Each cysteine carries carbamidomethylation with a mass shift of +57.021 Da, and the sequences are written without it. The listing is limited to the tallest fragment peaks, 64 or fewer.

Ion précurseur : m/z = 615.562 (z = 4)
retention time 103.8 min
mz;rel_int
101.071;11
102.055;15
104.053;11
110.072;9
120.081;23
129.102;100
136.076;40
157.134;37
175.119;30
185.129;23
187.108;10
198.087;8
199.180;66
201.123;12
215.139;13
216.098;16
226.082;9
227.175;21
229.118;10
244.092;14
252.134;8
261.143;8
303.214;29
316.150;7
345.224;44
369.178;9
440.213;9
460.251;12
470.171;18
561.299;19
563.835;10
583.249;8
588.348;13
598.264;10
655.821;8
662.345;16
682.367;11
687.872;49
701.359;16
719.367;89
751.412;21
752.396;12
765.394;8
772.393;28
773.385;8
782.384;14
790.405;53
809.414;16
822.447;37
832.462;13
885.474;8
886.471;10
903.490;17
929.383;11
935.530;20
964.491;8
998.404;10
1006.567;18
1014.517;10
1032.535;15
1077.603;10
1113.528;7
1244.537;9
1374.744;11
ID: ALKPPCDLSMQSVEIAGTTDGIR - 99%
Modifications: only the fixed ones
Chemical formula: C103H175N29O36S2
Matched intensity: 42%
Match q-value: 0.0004
Protein: Long-chain-fatty-acid--CoA ligase 1 (Acsl1, P41216)
Neutral mass: 2458.219 Da
Matched peaks: Q immonium = 101.071 | E immonium = 102.055 | M immonium = 104.053 | a2 = 157.134 | y1 = 175.119 | b2 = 185.129 | internal DLS = 316.150 | y3 = 345.224 | y4 = 460.251 | internal PPCD = 470.171 | y5 = 561.299 | b12-H2O^2 = 655.821 | y6 = 662.345 | y7-H2O = 701.359 | y7 = 719.367 | y8-H2O = 772.393 | y8-NH3 = 773.385 | b7 = 782.384 | y8 = 790.405 | y9-H2O = 885.474 | y9-NH3 = 886.471 | y9 = 903.490 | b9-H2O = 964.491 | y10-H2O = 1014.517 | y10 = 1032.535

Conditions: The sample was obtained from Mus musculus. Sample details: genotype: wild type; material: heart; extract: integral membrane fraction (carbonate-extracted); time: adult. Protease for the digest: trypsin.